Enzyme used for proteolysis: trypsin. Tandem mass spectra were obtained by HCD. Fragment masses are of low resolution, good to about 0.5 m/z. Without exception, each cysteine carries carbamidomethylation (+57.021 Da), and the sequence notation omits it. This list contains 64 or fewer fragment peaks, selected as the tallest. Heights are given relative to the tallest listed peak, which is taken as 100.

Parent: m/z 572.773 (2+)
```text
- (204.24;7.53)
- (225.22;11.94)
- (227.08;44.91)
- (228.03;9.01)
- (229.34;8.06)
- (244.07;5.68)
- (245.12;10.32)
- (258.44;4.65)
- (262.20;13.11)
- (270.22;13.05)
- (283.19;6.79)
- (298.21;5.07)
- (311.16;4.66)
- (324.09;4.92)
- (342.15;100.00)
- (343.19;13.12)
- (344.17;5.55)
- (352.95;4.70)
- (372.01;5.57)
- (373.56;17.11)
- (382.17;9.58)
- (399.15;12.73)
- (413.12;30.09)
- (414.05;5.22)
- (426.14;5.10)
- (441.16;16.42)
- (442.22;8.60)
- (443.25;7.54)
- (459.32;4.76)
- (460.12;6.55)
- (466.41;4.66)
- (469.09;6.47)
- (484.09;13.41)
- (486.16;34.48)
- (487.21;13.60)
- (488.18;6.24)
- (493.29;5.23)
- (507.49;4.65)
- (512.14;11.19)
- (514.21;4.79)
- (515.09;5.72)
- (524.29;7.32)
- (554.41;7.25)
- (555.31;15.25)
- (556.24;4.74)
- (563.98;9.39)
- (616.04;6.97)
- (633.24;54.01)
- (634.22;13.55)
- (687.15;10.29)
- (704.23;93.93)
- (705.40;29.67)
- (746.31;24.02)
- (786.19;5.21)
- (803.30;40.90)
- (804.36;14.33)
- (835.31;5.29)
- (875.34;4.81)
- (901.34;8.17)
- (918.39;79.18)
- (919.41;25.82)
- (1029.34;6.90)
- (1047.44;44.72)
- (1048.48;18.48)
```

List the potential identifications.
PEDVAFSHSR, firm

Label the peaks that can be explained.
262.20 y2; 399.15 y3; 486.16 y4; 633.24 y5; 704.23 y6; 803.30 y7; 918.39 y8; 1047.44 y9; 524.29 y9++; 227.08 b2; 342.15 b3; 441.16 b4; 512.14 b5; 746.31 b7; 244.07 y2-H2O; 245.12 y2-NH3; 382.17 y3-NH3; 469.09 y4-NH3; 901.34 y8-NH3; 1029.34 y9-H2O; 324.09 b3-H2O; 413.12 a4; 563.98 p-H2O++; 487.21 y4 13C; 634.22 y5 13C; 705.40 y6 13C; 804.36 y7 13C; 919.41 y8 13C; 1048.48 y9 13C

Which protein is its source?
Urease subunit alpha (ureC, P77837), residues 330 to 339.

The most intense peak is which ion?
That's b3 at m/z 342.15, in other words the first 3 residues (PED), charge 1+.